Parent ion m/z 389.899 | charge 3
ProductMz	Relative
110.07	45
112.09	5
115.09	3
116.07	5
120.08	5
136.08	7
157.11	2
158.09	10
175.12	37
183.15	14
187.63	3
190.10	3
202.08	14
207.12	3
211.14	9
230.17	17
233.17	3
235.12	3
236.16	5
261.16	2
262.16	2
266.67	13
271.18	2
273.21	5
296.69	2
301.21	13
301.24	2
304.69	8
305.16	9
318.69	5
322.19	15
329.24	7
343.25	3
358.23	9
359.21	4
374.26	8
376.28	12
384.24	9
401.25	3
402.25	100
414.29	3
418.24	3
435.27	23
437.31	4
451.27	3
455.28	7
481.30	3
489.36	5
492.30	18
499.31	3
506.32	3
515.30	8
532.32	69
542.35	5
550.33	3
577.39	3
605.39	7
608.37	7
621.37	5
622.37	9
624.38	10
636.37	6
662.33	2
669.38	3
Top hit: [TMT6plex]-ATPHPLFR
Reliability: 0.99
Molecular formula: C52[13C]4H87N14[15N]O12
Calculated mass: 1166.6763 Da
Share of listed intensity explained: 71%
Bond coverage: 7 of 7
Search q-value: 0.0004
Precursor neutral mass: 1166.675 Da
Peptide ends: one end was not made by the enzyme
Residues the ladder does not order: none
Annotation:
ion	m/z
y1	175.12
y2	322.19
y3	435.27
y4	532.32
y4++	266.67
y5	669.38
b1	301.21
b2	402.25
b3	499.31
b4	636.37
b4++	318.69
y1-H2O	157.11
y1-NH3	158.09
y2-NH3	305.16
y3-NH3	418.24
y4-NH3	515.30
b2-H2O	384.24
b3-H2O	481.30
a1	273.21
a2	374.26
a4	608.37
int(PL-CO)	183.15
int(PH-CO)	207.12
int(PL)	211.14
int(LF-CO)	233.17
int(PH)	235.12
int(LF)	261.16
immonium H	110.07
immonium R-NH3	112.09
immonium F	120.08
intact tag	230.17

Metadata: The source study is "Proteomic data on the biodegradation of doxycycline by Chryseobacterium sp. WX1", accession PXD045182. organism=Chryseobacterium sp. P567. Experimental condition: strain: WX1; material: cells; time: 24 h; medium: doxycycline degradation medium. Proteolysis: trypsin. Recorded with HCD fragmentation (instrument: Orbitrap Exploris 480).